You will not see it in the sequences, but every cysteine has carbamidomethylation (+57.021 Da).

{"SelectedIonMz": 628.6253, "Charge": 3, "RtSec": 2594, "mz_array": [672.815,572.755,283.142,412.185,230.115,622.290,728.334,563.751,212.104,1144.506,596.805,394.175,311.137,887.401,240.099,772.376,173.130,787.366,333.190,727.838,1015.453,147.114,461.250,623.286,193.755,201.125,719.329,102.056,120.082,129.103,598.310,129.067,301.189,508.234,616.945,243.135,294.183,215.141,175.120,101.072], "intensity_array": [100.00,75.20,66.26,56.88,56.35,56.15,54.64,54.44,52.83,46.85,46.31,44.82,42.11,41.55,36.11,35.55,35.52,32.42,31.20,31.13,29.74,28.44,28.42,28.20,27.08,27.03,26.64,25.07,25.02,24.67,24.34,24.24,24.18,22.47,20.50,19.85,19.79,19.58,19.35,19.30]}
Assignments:
175.12,y1
333.19,y3
461.25,y4
598.31,y5
772.38,y7
887.40,y8
1015.45,y9
508.23,y9²⁺
1144.51,y10
572.76,y10²⁺
622.29,y11²⁺
672.82,y12²⁺
787.37,y14²⁺
240.10,b3
311.14,b4
412.19,b5
563.75,y10-H2O²⁺
727.84,y13-H2O²⁺
728.33,y13-NH3²⁺
394.18,b5-H2O
623.29,b7-H2O
212.10,a3
283.14,a4
129.07,internal-AG
173.13,internal-TV-CO
201.13,internal-TV
230.12,internal-TQ
101.07,Q immonium
102.06,E immonium
Leading candidate: [Gln->pyro-Glu]-QAGATQTVEQDSSHQTGR, probability 0.99
Modified residues: cyclisation to pyroglutamate on the N-terminus
Molecular formula: C74H118N26O32
Theoretical neutral mass: 1882.8405 Da
Error: +7.2 ppm
Protein match: Cornulin (CRNN, Q9UBG3)
Protein positions: 235-252
Organism: Homo sapiens
Observed mass: 1882.854 Da
Order not shown by the fragments: Q1-G3, T16-G17

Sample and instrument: The specimen is from Homo sapiens. Recorded for this sample: material: saliva; clinical group: healthy; fraction: 6. Ions fragmented via HCD.